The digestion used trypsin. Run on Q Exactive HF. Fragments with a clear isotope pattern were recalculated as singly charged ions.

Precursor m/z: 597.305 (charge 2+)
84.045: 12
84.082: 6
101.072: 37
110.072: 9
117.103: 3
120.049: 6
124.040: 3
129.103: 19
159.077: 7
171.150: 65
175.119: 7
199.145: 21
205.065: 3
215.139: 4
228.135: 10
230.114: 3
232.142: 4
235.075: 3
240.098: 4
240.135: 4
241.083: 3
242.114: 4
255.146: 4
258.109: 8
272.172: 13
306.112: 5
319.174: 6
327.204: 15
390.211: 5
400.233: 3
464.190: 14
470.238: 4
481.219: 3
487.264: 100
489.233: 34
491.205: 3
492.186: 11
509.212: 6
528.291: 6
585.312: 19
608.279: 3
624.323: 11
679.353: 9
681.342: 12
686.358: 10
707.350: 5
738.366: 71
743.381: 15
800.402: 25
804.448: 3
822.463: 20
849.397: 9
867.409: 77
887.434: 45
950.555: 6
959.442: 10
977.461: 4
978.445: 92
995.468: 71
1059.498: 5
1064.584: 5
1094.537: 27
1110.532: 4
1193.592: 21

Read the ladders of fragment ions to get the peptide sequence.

Given a precursor m/z of 597.305 and a charge of 2+, the neutral mass equals 1192.595 Da.

y ladder as read from the C-terminus, with water plus a proton (19.018) as the base:
y1 175.119: +156.101 = R
y2 232.142: +57.023 = G
y3 319.174: +87.032 = S
y4 390.211: +71.037 = A
y5 487.264: +97.053 = P
y6 624.323: +137.059 = H
y7 681.342: +57.019 = G
y8 738.366: +57.024 = G
y9 867.409: +129.043 = E
y10 995.468: +128.059 = Q
y11 1094.537: +99.069 = V
Delta mass, final y ion to intact peptide (MH+): 99.07 = V

The b-ion series, read from the N-terminus, with a start of 1.007 (one proton):
b2 199.145: +198.138 = a gap consistent with V + V
b3 327.204: +128.059 = Q
b ion 707.350: +380.146 = an unread stretch

The sequence assigned to this spectrum is VVQEGGHPASGR, and its computed mass is 1192.595 Da.

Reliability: secure
Peak identities: 175.12 is y1 | 232.14 is y2 | 319.17 is y3 | 390.21 is y4 | 487.26 is y5 | 624.32 is y6 | 681.34 is y7 | 738.37 is y8 | 867.41 is y9 | 995.47 is y10 | 1094.54 is y11 | 199.15 is b2 | 327.20 is b3 | 707.35 is b7 | 470.24 is y5-NH3 | 849.40 is y9-H2O | 977.46 is y10-H2O | 978.45 is y10-NH3 | 489.23 is y10-H2O²⁺ | 171.15 is a2 | 679.35 is a7 | 159.08 is int AS | 228.14 is int VQ | 230.11 is int QE-CO | 240.10 is int QE-H2O | 258.11 is int QE | 84.05 is imm(E-H2O) | 101.07 is imm(Q) | 110.07 is imm(H)